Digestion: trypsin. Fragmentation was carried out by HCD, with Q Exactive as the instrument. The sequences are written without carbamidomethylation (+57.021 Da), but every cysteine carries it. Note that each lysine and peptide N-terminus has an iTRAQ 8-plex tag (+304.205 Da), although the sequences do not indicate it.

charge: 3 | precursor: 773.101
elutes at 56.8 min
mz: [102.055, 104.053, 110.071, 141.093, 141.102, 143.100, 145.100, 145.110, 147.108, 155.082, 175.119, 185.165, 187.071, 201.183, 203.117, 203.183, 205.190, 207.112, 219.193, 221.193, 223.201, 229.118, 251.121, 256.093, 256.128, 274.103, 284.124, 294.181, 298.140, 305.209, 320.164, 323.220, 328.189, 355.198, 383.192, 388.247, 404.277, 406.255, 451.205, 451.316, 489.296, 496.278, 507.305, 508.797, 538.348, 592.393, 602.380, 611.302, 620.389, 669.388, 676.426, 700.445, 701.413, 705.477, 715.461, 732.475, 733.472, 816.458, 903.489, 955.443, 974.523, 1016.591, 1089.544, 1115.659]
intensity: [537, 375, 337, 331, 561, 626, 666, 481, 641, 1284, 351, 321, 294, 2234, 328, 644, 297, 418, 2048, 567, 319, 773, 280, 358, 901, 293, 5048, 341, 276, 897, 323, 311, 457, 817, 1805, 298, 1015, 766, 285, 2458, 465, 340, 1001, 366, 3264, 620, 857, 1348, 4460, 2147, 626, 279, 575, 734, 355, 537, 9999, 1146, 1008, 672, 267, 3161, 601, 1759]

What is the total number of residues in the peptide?
It contains 16 residues.

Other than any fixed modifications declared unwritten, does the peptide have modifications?
No reportable modification.

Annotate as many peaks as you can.
y1 451.316 | y2 538.348 | y3 669.388 | y4 816.458 | y5 903.489 | y6 974.523 | y7 1089.544 | b1 406.255 | b2 507.305 | b3 620.389 | b4 733.472 | b7 1016.591 | b8 1115.659 | b2-H2O 489.296 | b3-H2O 602.380 | b4-H2O 715.461 | a3 592.393 | a4 705.477 | int. PG 155.082 | int. GE 187.071 | int. EV 229.118 | int. DAS-H2O 256.093 | int. DAS 274.103 | int. PGE 284.124 | int. PGEV 383.192 | int. PGEVI 496.278 | int. PGEVID 611.302 | imm E 102.055 | imm M 104.053 | tag ion 305.209

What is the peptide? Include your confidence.
TTLLPGEVIDASFMSK [almost certain]

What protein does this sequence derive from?
Isopropylmalate dehydrogenase-like domain-containing protein (PCOR1329_LOCUS9169, A0ABN9Q9L2, Prorocentrum cordatum), residues 632 to 647.

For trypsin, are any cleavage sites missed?
Missed cleavages: none.

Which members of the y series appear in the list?
y1, y2, y3, y4, y5, y6 and y7.

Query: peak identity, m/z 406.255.
m/z 406.255 is assigned as b1, that is, the first residue (T), charge 1+.